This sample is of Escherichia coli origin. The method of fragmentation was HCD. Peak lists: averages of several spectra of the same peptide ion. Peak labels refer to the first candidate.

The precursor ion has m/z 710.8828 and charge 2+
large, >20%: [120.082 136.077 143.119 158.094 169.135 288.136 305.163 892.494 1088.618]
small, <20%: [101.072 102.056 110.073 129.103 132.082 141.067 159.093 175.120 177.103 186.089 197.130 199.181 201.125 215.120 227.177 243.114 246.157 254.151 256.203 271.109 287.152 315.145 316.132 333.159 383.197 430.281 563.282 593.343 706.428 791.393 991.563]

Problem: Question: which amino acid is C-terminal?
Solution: The residue is arginine (R).

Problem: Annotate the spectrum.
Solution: immonium F = 120.082; y10 = 1088.618; a2 = 305.163; y8 = 892.494; internal-PV-CO = 169.135; a1 = 158.094; immonium Y = 136.077; y1 = 175.120; y6 = 706.428; b2-NH3 = 316.132; internal-PVGE = 383.197; y5 = 593.343; internal-PV = 197.130; y9 = 991.563; immonium Q = 101.072; b2 = 333.159; b1 = 186.089; y2 = 246.157; b2-H2O = 315.145; y4 = 430.281; immonium E = 102.056; internal-PVG = 254.151

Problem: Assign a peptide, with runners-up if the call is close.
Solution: (cam)-QFPVGEIYALAR
Estimated probability: 99%

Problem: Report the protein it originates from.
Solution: USG-1 protein (usg, P08390), residues 28 to 39.

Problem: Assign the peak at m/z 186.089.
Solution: That peak, m/z 186.089, is b1: the first residue (Q), charge 1+.

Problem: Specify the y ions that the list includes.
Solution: y1, y2, y4, y5, y6, y8, y9 and y10.

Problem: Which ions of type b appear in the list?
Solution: b1 and b2.